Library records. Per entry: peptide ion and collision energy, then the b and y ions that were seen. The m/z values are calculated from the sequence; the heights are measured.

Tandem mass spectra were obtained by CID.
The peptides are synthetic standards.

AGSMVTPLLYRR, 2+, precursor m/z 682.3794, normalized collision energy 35
216.098	13	b3+
331.220	13	y2+
347.138	22	b4+
409.256	52	y6++
446.207	26	b5+
459.780	39	y7++
494.283	26	y3+
509.314	26	y8++
547.254	26	b6+
574.834	30	y9++
595.324	9	b11++
607.367	43	y4+
618.350	57	y10++
644.307	39	b7+
646.861	65	y11++
720.452	9	y5+
757.391	39	b8+
817.504	100	y6+
870.475	4	b9+
918.552	61	y7+
1017.620	13	y8+
1033.539	4	b10+
1148.661	4	y9+
1189.640	78	b11+
1235.693	9	y10+

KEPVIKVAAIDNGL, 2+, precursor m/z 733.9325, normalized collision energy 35
258.145	11	b2+
303.166	7	y3+
355.198	11	b3+
397.760	2	b7++
418.193	18	y4+
433.279	5	b8++
454.266	20	b4+
468.797	14	b9++
507.303	9	y10++
525.340	11	b10++
531.277	23	y5+
556.837	9	y11++
567.350	45	b5+
582.853	52	b11++
602.314	30	y6+
605.364	16	y12++
639.874	86	b12++
668.385	36	b13++
669.885	39	y13++
673.352	39	y7+
695.445	36	b6+
772.420	18	y8+
794.513	34	b7+
865.551	34	b8+
900.515	34	y9+
936.588	36	b9+
1013.599	23	y10+
1049.672	55	b10+
1112.667	5	y11+
1164.699	23	b11+
1209.720	100	y12+
1278.742	2	b12+
1338.763	16	y13+

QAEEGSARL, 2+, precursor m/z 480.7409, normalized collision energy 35
288.203	30	y2+
329.146	20	b3+
381.193	30	y7++
415.194	50	b8++
416.712	10	y8++
446.272	70	y4+
458.188	60	b4+
503.294	100	y5+
632.336	40	y6+
761.379	40	y7+

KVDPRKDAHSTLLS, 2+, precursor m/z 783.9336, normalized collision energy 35
343.198	36	b3+
567.804	4	b10++
596.352	1	b5+
612.838	29	y11++
618.328	2	b11++
657.357	4	y6+
670.352	4	y12++
674.870	25	b12++
719.886	6	y13++
724.446	3	b6+
728.394	8	y7+
731.412	100	b13++
839.473	11	b7+
843.421	2	y8+
910.510	2	b8+
1047.569	5	b9+
1134.601	1	b10+
1224.670	74	y11+

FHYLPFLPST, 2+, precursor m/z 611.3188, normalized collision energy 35
304.150	44	y3+
417.234	3	y4+
448.198	2	b3+
459.747	1	b7++
508.274	9	b8++
537.785	1	y9++
551.790	9	b9++
561.282	17	b4+
661.356	16	y6+
805.403	5	b6+
918.487	100	b7+

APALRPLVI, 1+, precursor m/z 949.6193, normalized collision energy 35
353.218	11	b4+
441.307	11	y4+
509.319	91	b5+
597.408	7	y5+
710.492	12	y6+
719.456	16	b7+
781.529	23	y7+
818.525	100	b8+
878.582	4	y8+

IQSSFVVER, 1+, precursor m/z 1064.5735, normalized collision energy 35
304.162	28	y2+
329.182	18	b3+
403.230	61	y3+
416.214	11	b4+
502.298	76	y4+
563.282	20	b5+
649.367	73	y5+
662.351	39	b6+
736.399	72	y6+
761.419	26	b7+
823.431	100	y7+
890.462	14	b8+
951.489	20	y8+

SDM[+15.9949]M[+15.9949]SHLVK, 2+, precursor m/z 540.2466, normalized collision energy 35
246.181	10	y2+
350.102	5	b3+
359.265	10	y3+
439.217	100	y7++
467.194	10	b8++
496.324	45	y4+
497.137	18	b4+
583.356	12	y5+
584.169	8	b5+
721.228	8	b6+
730.392	25	y6+
834.312	18	b7+
877.427	5	y7+
933.380	40	b8+

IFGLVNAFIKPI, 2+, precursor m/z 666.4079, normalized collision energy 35
229.155	17	y2+
261.160	27	b2+
318.181	41	b3+
357.250	12	y3+
431.265	20	b4+
470.334	7	y4+
507.821	10	y9++
530.334	32	b5+
536.332	17	y10++
552.334	22	b10++
600.861	44	b11++
609.866	41	y11++
617.402	29	y5+
644.377	95	b6+
688.439	5	y6+
715.414	7	b7+
802.482	5	y7+
862.482	7	b8+
901.551	100	y8+
975.566	15	b9+
1014.635	17	y9+
1071.656	90	y10+
1103.661	32	b10+
1218.724	2	y11+

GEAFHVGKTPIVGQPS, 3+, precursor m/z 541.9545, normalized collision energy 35
203.103	18	y2+
388.183	2	y4+
464.238	3	b9++
487.251	6	y5+
492.280	1	y10++
569.306	23	b11++
610.343	2	y12++
618.840	13	b12++
641.304	2	b6+
647.351	1	b13++
697.388	2	y7+
711.380	100	b14++
719.396	6	y14++
759.907	2	b15++
826.421	2	b8+
927.468	2	b9+

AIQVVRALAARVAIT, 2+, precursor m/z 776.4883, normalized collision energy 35
313.187	14	b3+
369.735	1	b7++
412.255	11	b4+
426.277	1	b8++
461.795	4	b9++
497.314	7	b10++
511.324	5	b5+
521.330	4	y10++
559.356	7	y5+
570.864	4	y11++
575.364	47	b11++
620.398	5	y12++
624.899	14	b12++
630.393	14	y6+
660.417	86	b13++
667.425	23	b6+
684.428	9	y13++
701.430	18	y7+
716.959	100	b14++
738.462	11	b7+
740.970	5	y14++
814.515	12	y8+
851.546	19	b8+
885.552	28	y9+
922.583	20	b9+
993.620	12	b10+
1041.653	1	y10+
1319.827	3	b13+

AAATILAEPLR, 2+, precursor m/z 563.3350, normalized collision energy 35
175.119	1	y1+
214.119	2	b3+
315.166	6	b4+
385.256	44	y3+
428.250	32	b5+
456.779	2	y8++
492.298	11	y9++
514.298	66	y4+
527.816	2	y10++
541.334	40	b6+
585.336	76	y5+
612.372	36	b7+
698.420	100	y6+
741.414	21	b8+
811.504	21	y7+
912.551	7	y8+
951.551	3	b10+
983.588	3	y9+

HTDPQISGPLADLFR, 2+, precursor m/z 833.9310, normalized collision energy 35
239.114	2	b2+
354.141	19	b3+
390.188	4	b7++
435.271	15	y3+
451.194	2	b4+
488.267	1	y9++
550.298	4	y4+
579.252	3	b5+
616.799	4	b12++
621.336	3	y5+
657.364	9	y12++
692.336	13	b6+
714.878	2	y13++
765.402	2	y14++
779.368	7	b7+
888.494	17	y8+
975.526	40	y9+
1046.526	2	b10+
1088.610	12	y10+
1117.564	3	b11+
1216.668	2	y11+
1232.591	14	b12+
1313.721	100	y12+
1345.675	1	b13+
1428.748	24	y13+
1492.743	3	b14+
1529.796	5	y14+

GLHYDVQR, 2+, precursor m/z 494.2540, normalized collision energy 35
175.119	3	y1+
303.178	1	y2+
308.172	13	b3+
402.246	11	y3+
409.201	100	y6++
465.743	2	y7++
471.235	9	b4+
517.273	14	y4+
586.262	6	b5+
680.336	42	y5+
685.330	2	b6+
813.389	3	b7+
817.395	4	y6+